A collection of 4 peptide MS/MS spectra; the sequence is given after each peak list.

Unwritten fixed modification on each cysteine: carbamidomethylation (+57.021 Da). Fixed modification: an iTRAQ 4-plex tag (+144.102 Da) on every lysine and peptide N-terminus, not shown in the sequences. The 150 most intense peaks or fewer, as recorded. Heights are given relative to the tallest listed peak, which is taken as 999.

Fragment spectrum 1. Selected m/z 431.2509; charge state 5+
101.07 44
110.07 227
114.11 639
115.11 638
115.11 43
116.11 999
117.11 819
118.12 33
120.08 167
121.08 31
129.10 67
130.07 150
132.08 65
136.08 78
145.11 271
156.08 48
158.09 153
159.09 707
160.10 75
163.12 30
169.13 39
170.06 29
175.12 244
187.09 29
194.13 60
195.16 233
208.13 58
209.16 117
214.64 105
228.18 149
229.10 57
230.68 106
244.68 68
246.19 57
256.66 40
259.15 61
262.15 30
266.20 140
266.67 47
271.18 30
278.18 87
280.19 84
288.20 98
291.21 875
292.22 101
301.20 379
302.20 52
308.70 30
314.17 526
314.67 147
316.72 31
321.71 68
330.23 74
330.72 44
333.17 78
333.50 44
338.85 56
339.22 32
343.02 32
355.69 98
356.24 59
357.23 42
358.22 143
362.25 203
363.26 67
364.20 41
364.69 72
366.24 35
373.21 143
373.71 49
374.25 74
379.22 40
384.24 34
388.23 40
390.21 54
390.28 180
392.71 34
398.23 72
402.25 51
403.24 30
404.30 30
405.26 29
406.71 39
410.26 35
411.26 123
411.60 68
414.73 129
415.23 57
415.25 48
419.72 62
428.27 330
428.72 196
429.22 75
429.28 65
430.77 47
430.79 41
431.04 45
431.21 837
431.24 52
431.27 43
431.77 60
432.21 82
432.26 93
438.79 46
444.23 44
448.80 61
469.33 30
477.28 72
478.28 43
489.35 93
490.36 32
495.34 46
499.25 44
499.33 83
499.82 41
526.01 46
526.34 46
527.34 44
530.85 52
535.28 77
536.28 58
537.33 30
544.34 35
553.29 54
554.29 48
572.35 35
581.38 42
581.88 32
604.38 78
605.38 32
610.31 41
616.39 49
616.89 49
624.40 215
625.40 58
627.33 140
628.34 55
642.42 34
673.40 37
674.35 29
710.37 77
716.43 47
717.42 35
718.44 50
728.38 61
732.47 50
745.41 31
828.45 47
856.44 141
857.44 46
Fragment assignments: y1 +K (291.21), y2 +H (428.27), y2²⁺ (214.64), y4 +PV (624.40), y5²⁺ +K (448.80), y6²⁺ +T (499.33), b2 +RN (415.25), b2²⁺ (208.13), b3²⁺ +P (256.66), b4 +D (627.33), b4²⁺ (314.17), b5 +T (728.38), b5²⁺ (364.69), b6 +Q (856.44), b6²⁺ (428.72), y2-H2O (410.26), b2-NH3 (398.23), b4-NH3 (610.31), b5-H2O (710.37), b5-H2O²⁺ (355.69), b6-H2O²⁺ (419.72), a6 (828.45), TK-H2O internal (356.24), TK internal (374.25), KPV internal (469.33), immonium Q (101.07), immonium H (110.07), immonium W (159.09), whole tag (145.11), reporter (114.11), reporter (115.11), reporter (115.11), reporter (116.11), reporter (117.11), reporter isotope (118.12), immonium W isotope (160.10), y1 isotope (292.22), b4²⁺ isotope (314.67), b6²⁺ isotope (429.22), y2 isotope (429.28), y6²⁺ isotope (499.82), y4 isotope (625.40), b4 isotope (628.34), b6 isotope (857.44)
Putative peptide: RNPDTQWITKPVHK
Match confidence: 99%
Other contenders: none found
Elemental formula: C89[13C]9H158N27[15N]3O24
Mass error: -4.5 ppm
Cleavages seen: 10 of 13

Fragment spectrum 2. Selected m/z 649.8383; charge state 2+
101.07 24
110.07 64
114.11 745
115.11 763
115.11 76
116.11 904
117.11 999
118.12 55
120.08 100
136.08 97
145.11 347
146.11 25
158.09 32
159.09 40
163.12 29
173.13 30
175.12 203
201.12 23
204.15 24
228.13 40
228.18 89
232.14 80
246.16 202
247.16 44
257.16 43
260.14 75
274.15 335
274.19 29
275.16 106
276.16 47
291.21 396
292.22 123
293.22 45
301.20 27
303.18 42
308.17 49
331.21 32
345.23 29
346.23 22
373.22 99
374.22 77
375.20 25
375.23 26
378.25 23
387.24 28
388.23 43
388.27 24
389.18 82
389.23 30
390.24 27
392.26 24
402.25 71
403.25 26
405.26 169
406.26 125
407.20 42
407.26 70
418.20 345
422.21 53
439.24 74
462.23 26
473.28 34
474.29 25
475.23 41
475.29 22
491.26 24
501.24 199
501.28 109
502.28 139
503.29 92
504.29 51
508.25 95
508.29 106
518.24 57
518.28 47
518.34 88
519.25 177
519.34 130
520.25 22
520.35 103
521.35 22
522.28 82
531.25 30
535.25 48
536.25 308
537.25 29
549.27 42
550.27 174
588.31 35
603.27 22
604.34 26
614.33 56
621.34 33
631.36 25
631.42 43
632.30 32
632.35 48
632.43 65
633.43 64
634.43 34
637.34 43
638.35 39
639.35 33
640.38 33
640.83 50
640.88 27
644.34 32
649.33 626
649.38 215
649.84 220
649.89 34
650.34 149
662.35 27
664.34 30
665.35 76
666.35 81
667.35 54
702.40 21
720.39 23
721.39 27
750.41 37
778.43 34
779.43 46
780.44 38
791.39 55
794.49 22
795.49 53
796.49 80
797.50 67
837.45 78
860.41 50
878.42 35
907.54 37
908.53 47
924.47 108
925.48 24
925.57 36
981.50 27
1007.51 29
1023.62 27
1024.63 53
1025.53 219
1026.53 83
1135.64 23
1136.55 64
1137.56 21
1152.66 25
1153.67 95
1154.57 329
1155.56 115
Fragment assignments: y1 +R (175.12), y2 +V (274.19), y4 +SF (508.29), y5 +E (637.34), y6 +L (750.41), y7 +S (837.45), y8 +S (924.47), y9 +T (1025.53), b1 +E (274.15), b2 +T (375.20), b3 +S (462.23), b4 +S (549.27), b5 +L (662.35), b6 +E (791.39), b7 +S (878.42), y1-NH3 (158.09), y2-NH3 (257.16), y4-NH3 (491.26), y9-H2O (1007.51), b4-H2O (531.25), b5-H2O (644.34), b7-H2O (860.41), a1 (246.16), parent²⁺ (649.84), immonium F (120.08), whole tag (145.11), reporter (114.11), reporter (115.11), reporter (115.11), reporter (116.11), reporter (117.11), reporter isotope (118.12), whole tag isotope (146.11), a1 isotope (247.16), b1 isotope (275.16), b1 2nd isotope (276.16), parent²⁺ isotope (650.34), y8 isotope (925.48), y9 isotope (1026.53)
Putative peptide: ETSSLESFVR
Match confidence: 99%
Other contenders: none found
Elemental formula: C53[13C]3H91N14[15N]O20
Mass error: -1.2 ppm
Cleavages seen: 9 of 9

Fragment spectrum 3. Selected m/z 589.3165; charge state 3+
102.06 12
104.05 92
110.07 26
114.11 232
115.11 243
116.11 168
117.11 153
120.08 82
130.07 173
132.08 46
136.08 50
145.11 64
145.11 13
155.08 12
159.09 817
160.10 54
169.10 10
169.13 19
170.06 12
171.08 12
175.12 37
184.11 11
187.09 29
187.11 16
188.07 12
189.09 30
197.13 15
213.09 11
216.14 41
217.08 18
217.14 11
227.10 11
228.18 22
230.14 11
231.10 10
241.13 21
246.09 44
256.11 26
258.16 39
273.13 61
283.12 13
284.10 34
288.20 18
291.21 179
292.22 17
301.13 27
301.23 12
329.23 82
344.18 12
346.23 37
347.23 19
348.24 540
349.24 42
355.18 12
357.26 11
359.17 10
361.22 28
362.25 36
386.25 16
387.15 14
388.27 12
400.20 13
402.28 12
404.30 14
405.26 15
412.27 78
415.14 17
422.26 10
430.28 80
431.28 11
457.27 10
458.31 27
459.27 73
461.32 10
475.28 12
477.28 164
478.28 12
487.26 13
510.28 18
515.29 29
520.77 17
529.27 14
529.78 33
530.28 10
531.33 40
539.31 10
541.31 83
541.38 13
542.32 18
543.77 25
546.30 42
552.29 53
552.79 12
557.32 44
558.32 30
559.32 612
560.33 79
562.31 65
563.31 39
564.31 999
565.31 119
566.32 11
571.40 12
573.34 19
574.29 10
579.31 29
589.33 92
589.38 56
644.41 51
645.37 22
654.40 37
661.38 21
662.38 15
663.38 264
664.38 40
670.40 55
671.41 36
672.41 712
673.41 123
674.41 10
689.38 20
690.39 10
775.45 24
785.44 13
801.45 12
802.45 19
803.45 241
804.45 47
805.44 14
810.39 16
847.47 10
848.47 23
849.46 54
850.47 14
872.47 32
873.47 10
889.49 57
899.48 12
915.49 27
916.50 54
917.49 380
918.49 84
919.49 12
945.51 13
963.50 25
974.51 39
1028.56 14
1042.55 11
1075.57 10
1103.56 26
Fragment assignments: y1 +K (291.21), y2 +G (348.24), y3 +E (477.28), y4 +S (564.31), y5 +V (663.38), y6 +W (849.46), y7 +N (963.50), b1 +A (216.14), b2 +L (329.23), b3 +T (430.28), b4 +E (559.32), b5 +L (672.41), b6 +M (803.45), b7 +N (917.49), b8 +W (1103.56), y3-H2O (459.27), y3-H2O²⁺ (230.14), y4-H2O (546.30), y5-H2O (645.37), b3-H2O (412.27), b4-H2O (541.31), b5-H2O (654.40), b7-H2O (899.48), a2 (301.23), a3 (402.28), a4 (531.33), a5 (644.41), a6 (775.45), a7 (889.49), a8 (1075.57), VS-H2O internal (169.10), VS internal (187.11), SE-CO internal (189.09), TE-H2O internal (213.09), SE internal (217.08), TE internal (231.10), MN internal (246.09), NW-CO internal (273.13), NW internal (301.13), LTE internal (344.18), LMN internal (359.17), NWV internal (400.20), LTEL internal (457.27), immonium E (102.06), immonium M (104.05), immonium W (159.09), whole tag (145.11), reporter (114.11), reporter (115.11), reporter (116.11), reporter (117.11), immonium W isotope (160.10), y1 isotope (292.22), y2 isotope (349.24), b3 isotope (431.28), y3 isotope (478.28), b4-H2O isotope (542.32), b4 isotope (560.33), y4 isotope (565.31), y4 2nd isotope (566.32), y5 isotope (664.38), b5 isotope (673.41), b5 2nd isotope (674.41), b6 isotope (804.45), y6 isotope (850.47), b7 isotope (918.49), b7 2nd isotope (919.49)
Putative peptide: ALTELMNWVSEGK
Match confidence: 99%
Other contenders: none found
Elemental formula: C73[13C]6H128N18[15N]2O23S
Mass error: -2.7 ppm
Cleavages seen: 12 of 12

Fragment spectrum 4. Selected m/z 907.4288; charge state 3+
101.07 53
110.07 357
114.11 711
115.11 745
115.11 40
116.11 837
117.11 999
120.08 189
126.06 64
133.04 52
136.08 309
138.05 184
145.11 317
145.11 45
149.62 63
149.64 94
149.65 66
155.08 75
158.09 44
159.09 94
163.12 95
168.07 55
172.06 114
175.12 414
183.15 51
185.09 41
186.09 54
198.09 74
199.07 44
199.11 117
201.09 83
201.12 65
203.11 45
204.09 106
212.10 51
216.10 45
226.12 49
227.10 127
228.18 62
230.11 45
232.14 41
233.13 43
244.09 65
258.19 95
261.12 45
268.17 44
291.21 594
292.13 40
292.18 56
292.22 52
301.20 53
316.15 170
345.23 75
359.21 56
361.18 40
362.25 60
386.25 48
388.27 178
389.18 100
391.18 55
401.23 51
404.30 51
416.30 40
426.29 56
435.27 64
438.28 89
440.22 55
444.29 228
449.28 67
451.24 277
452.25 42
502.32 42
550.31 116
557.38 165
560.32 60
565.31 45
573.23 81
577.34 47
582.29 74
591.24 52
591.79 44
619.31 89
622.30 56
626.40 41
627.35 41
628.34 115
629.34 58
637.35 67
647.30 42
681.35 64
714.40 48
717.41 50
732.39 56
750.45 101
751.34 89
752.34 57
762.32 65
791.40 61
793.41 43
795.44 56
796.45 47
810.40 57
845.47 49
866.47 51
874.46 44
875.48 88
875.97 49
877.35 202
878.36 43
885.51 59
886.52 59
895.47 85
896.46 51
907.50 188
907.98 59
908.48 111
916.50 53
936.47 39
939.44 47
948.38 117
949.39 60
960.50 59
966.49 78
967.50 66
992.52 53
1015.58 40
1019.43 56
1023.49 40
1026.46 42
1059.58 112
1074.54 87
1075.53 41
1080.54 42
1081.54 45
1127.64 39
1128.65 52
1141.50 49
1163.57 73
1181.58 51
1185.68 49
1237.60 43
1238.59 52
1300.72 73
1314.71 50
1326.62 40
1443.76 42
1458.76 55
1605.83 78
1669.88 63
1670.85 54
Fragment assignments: y1 +K (291.21), y2 +C (451.24), y3 +V (550.31), y4 +M (681.35), y5 +E (810.40), y6 +E (939.44), y7 +S (1026.46), y8 +D (1141.50), b1 +L (258.19), b2 +S (345.23), b3 +V (444.29), b4 +L (557.38), b5 +C (717.41), b6 +Q (845.47), b7 +D (960.50), b8 +N (1074.54), b9 +Y (1237.60), b3-H2O (426.29), a3 (416.30), immonium Q (101.07), immonium C(cam) (133.04), immonium Y (136.08), whole tag (145.11), reporter (114.11), reporter (115.11), reporter (115.11), reporter (116.11), reporter (117.11), y1 isotope (292.22), y2 isotope (452.25), b8 isotope (1075.53)
Putative peptide: LSVLCQDNYLTQDSEEMVCK
Match confidence: 99%
Other contenders: none found
Elemental formula: C108[13C]6H186N28[15N]2O40S3
Mass error: -3.7 ppm
Cleavages seen: 17 of 19

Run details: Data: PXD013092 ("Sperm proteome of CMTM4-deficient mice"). Derived from Mus musculus. Sample details: material: sperm; itraq mix: Cmtm4 knockout and wild type. Enzyme used for proteolysis: trypsin. For these measurements the instrument was Q Exactive.